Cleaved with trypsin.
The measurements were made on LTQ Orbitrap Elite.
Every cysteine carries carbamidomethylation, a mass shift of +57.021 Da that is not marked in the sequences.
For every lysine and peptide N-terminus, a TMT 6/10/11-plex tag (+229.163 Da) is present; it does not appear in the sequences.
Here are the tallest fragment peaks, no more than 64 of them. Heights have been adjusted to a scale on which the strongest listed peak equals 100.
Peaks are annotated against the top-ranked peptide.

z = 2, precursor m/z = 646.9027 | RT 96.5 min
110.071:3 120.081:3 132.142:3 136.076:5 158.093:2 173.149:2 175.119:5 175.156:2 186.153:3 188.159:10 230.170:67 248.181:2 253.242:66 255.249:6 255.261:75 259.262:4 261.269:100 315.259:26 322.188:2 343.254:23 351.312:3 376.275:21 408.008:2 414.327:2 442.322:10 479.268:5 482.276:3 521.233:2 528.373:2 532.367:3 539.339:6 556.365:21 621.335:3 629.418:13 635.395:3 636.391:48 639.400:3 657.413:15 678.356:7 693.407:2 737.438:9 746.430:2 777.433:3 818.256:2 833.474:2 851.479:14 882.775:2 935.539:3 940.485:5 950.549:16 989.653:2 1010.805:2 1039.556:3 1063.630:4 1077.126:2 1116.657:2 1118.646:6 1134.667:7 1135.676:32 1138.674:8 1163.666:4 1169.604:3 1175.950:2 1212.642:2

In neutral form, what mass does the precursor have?
First m/z − 1.00728, then × 2: 1291.791 Da.

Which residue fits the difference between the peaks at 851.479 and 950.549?
Spacing 99.070 -> valine (V), residue mass 99.068.

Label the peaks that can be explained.
y1 = 376.28, y2 = 539.34, y3 = 636.39, y4 = 737.44, y5 = 851.48, y6 = 950.55, b1 = 343.25, b2 = 442.32, b3 = 556.37, b4 = 657.41, y5-H2O = 833.47, b4-H2O = 639.40, a1 = 315.26, a2 = 414.33, a3 = 528.37, a4 = 629.42, imm(Y) = 136.08, whole tag = 230.17

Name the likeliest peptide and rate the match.
IVNTPYK [99%]
Probable co-eluting peptide: AKNEVYVGPTTFR [z=3] - y1 = 175.12, y2 = 322.19, y5 = 621.34, y6 = 678.36, y8 = 940.49, y9 = 1039.56